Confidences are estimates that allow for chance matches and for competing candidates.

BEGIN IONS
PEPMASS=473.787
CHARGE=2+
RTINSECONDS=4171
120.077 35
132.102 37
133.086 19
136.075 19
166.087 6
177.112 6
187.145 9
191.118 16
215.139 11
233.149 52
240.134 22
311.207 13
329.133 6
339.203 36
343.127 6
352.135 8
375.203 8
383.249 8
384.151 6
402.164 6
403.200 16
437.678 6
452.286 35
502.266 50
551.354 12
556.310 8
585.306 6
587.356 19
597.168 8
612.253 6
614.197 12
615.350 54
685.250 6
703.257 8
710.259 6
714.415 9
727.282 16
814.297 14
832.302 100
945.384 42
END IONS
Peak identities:
132.10	y1+ +L
233.15	y2+ +T
403.20	b4+
502.27	b5+ +V
615.35	b6+ +I
714.42	b7+ +V
215.14	y2-H2O+
375.20	a4+
587.36	a6+
240.13	PAA internal
339.20	PAAV internal
452.29	PAAVI internal
551.35	PAAVIV internal
136.08	imm. Y
First choice: YPAAVIVTL - probable, 90%; else MALSVLVTI - outside chance, 5%
The fragments do not clearly separate these candidates.
Modifications: none
Chemical formula: C46H75N9O12
Calculated mass: 945.5535 Da
Matched intensity: 50%
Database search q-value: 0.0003
Order not fixed by the main ion series: Y1-A4

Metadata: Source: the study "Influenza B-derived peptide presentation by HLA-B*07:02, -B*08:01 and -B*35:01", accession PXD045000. The sample derives from Homo sapiens. Which protease was used? None; the peptides were measured undigested. The experiment used Q Exactive as its mass spectrometer.